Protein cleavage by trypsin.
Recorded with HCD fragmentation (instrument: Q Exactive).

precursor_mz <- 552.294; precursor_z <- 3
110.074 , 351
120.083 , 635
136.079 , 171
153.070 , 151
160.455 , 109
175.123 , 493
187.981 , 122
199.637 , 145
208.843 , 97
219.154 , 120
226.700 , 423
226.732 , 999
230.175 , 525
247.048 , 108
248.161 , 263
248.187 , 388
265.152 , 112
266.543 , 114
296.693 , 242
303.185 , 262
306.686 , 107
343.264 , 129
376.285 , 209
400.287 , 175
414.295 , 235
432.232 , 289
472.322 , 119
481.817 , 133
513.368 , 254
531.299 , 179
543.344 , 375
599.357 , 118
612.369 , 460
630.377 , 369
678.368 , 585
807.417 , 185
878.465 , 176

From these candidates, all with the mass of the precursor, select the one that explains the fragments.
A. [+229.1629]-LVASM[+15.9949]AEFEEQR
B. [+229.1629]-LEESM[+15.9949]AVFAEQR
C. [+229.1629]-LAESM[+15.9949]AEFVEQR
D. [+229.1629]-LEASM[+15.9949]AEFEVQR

Pick C, [+229.1629]-LAESM[+15.9949]AEFVEQR. b and y ions that find a matching peak: 5 for A, 4 for B, 11 for C and 9 for D.

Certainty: almost certain, 99%
What each peak is:
* 175.123 = y1
* 303.185 = y2
* 432.232 = y3
* 531.299 = y4
* 678.368 = y5
* 807.417 = y6
* 878.465 = y7
* 343.264 = b1
* 414.295 = b2
* 543.344 = b3
* 630.377 = b4
* 612.369 = b4-H2O
* 120.083 = F immonium
* 230.175 = intact tag